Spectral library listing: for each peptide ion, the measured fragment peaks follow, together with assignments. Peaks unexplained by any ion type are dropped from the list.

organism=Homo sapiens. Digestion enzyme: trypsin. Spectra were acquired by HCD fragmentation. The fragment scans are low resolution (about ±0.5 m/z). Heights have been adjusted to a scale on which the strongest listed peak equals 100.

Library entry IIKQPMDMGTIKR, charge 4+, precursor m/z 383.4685
951.53;52 "y8"
821.47;28 "y7 13C"
820.49;66 "y7"
705.45;45 "y6"
575.41;26 "y5 13C"
574.40;100 "y5"
524.82;55 "y9^2"
517.46;26 "y4"
467.42;29 "y8-H2O^2 or y12-H2O^3"
416.38;30 "y3"
410.99;32 "y7^2"
353.25;24 "y6^2"
242.20;36 "b4^2"
199.22;68 "a2"
175.15;59 "y1"
Match confidence: 99%